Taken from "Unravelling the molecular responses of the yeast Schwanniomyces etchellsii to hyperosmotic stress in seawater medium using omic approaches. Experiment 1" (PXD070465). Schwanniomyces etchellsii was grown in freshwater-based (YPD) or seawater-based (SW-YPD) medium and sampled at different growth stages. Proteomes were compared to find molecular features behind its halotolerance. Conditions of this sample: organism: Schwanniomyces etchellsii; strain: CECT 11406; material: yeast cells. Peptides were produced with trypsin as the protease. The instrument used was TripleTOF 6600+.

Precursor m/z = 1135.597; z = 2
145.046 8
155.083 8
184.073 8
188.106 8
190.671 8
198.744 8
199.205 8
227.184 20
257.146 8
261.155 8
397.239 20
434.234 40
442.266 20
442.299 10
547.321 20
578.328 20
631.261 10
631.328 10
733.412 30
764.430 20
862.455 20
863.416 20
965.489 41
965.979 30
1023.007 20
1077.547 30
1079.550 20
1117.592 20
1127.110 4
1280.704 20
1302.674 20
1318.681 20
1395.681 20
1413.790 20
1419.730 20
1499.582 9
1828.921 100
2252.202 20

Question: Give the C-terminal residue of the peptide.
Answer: Residue: lysine (K).

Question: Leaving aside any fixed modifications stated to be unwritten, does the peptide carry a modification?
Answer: Nope.

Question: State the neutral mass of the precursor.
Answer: 2269.179 Da, where the mass equals 2 times (m/z − 1.00728).

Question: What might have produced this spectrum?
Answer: LLNTPGPASTQLSQEWLWTK - very strong, 99%

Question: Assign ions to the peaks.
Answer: y3 = 434.23 | y4 = 547.32 | y5 = 733.41 | y6 = 862.46 | y8 = 1077.55 | y10 = 1318.68 | y11 = 1419.73 | y16 = 1828.92 | y17(2+) = 965.49 | b4 = 442.27 | b8 = 764.43 | b13 = 1280.70 | b6-H2O = 578.33 | int. PG = 155.08

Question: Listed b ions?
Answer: b4, b8 and b13.

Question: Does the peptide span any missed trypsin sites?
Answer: None present.

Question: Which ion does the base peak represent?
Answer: The peak at m/z 1828.921 is y16: the last 16 residues (PGPASTQLSQEWLWTK), charge 1+.

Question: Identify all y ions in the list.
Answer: y3, y4, y5, y6, y8, y10, y11, y16 and y17.